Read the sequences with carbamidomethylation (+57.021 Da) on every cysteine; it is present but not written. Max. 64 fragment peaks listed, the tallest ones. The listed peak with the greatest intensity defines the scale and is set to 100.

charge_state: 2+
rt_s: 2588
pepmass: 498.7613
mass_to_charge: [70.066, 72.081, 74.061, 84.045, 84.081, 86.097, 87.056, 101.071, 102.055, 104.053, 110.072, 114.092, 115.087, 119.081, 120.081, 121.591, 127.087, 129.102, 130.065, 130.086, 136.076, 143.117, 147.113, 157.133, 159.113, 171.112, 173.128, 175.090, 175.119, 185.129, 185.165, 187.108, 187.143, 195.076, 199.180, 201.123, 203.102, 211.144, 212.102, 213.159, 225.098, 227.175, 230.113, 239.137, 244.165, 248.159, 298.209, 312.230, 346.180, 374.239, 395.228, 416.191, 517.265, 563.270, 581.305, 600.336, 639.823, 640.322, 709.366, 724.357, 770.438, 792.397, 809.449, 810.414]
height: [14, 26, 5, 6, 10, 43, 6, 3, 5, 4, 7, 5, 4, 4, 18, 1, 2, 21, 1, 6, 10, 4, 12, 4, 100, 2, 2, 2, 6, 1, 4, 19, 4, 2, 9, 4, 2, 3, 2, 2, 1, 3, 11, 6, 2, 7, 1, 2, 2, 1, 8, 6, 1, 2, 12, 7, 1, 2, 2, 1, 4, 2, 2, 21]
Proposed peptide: SVTQWFTK (99%)
Formula: C47H69N11O13 | Error: +0.4 ppm | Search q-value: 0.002
Ion assignments: 159.113 is a2, 72.081 is immonium V, 810.414 is y6, 129.102 is y1-H2O, 187.108 is b2, 120.081 is immonium F, 147.113 is y1, 581.305 is y4, 230.113 is internal-TQ, 84.081 is immonium K-NH3, 395.228 is y3, 248.159 is y2, 84.045 is immonium Q-NH3, 130.086 is y1-NH3, 416.191 is internal-TQW, 74.061 is immonium T, 201.123 is internal-VT, 101.071 is immonium Q, 709.366 is y5, 173.128 is internal-VT-CO, 212.102 is internal-TQ-H2O, 792.397 is y6-H2O, 346.180 is y5-H2O^2

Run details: The protease used was trypsin. Instrument = Q Exactive HF.